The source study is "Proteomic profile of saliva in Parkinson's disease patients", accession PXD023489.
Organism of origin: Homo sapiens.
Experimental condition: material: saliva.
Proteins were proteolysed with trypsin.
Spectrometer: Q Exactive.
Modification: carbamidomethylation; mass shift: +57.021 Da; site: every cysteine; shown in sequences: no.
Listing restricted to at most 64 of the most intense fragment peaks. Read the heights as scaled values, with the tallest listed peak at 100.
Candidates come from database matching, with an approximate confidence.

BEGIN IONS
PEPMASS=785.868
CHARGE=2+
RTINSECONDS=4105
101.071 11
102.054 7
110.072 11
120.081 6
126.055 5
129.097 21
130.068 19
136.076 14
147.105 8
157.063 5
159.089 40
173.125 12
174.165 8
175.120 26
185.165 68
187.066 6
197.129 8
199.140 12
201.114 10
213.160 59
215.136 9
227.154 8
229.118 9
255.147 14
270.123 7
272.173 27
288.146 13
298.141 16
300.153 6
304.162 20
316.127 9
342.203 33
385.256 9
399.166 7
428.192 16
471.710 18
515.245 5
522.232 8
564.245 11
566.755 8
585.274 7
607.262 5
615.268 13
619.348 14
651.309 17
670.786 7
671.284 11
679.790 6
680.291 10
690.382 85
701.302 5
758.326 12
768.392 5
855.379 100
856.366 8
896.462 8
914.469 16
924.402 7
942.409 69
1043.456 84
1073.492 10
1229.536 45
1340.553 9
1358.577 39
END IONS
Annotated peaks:
  175.12 y1
  304.16 y2
  564.25 y4
  701.30 y5
  758.33 y6
  855.38 y7
  428.19 y7++
  942.41 y8
  471.71 y8++
  1043.46 y9
  522.23 y9++
  1229.54 y10
  615.27 y10++
  1358.58 y11
  679.79 y11++
  213.16 b2
  342.20 b3
  924.40 y8-H2O
  670.79 y11-H2O++
  671.28 y11-NH3++
  185.17 a2
  229.12 internal-VE
  316.13 internal-EW
  102.05 Imm-E
  110.07 Imm-H
  159.09 Imm-W
Matches:
#1 LVEWTSPGHMEER: 0.99
Theoretical neutral mass: 1569.7246 Da
Intensity explained: 61%
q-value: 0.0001
Source protein: Serpin B13 (SERPINB13, Q9UIV8)
Organism: Homo sapiens